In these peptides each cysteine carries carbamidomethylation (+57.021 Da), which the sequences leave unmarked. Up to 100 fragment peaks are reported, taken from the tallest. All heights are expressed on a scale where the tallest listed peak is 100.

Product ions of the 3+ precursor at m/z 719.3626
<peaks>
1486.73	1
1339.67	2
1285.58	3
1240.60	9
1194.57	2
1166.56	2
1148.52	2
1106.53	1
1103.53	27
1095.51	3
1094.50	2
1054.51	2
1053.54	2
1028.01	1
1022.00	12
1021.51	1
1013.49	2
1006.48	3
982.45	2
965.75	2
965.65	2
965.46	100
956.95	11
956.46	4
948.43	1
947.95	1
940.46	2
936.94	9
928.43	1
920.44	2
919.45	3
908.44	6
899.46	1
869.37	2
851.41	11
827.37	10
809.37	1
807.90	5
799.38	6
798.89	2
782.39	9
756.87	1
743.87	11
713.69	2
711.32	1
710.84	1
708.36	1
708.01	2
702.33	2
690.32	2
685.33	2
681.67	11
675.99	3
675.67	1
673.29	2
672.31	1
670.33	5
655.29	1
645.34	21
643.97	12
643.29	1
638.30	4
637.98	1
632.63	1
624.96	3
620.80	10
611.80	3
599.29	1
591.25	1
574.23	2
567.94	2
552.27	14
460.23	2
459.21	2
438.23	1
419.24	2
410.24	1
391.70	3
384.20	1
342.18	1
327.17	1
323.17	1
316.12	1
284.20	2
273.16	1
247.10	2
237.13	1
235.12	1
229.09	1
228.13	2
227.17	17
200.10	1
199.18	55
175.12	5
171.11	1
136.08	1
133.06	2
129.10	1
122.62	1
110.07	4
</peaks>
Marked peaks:
175.12	y1
419.24	y3
645.34	y5
323.17	y5++
782.39	y6
391.70	y6++
919.45	y7
460.23	y7++
1006.48	y8
1103.53	y9
552.27	y9++
1240.60	y10
620.80	y10++
1339.67	y11
670.33	y11++
1486.73	y12
743.87	y12++
807.90	y13++
851.41	y14++
908.44	y15++
936.94	y16++
624.96	y16+++
965.46	y17++
643.97	y17+++
1022.00	y18++
681.67	y18+++
227.17	b2
284.20	b3
1053.54	b10
611.80	y10-H2O++
798.89	y13-H2O++
799.38	y13-NH3++
928.43	y16-NH3++
956.46	y17-H2O++
956.95	y17-NH3++
1013.49	y18-NH3++
438.23	b5-NH3
899.46	b9-NH3
199.18	a2
713.69	parent-NH3+++
171.11	int LG
228.13	int LGG
229.09	int GGN
235.12	int HP
237.13	int VH
316.12	int GGNS
342.18	int LGGN
459.21	int HPSH
110.07	Imm-H
Candidates:
1. LLGGNSQFVHPSHHPEIMR (99%)
Elemental formula: C95H146N30O26S; Precursor error: -4.0 ppm; Share of listed intensity explained: 82%; Bonds covered: 16 of 18; From protein: sn-1-specific diacylglycerol lipase ABHD11 (ABHD11, Q8NFV4); Organism: Homo sapiens; Precursor neutral mass: 2155.066 Da

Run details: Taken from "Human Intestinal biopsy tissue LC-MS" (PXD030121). Sample: Homo sapiens. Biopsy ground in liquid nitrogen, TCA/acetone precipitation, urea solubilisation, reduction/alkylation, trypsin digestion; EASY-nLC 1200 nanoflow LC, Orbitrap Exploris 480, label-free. Sample details: material: colon biopsy tissue; clinical group: severe ulcerative colitis; treatment: none (no infliximab history). The sample was digested using trypsin. Mass spectrometer Orbitrap Exploris 480, fragmentation HCD.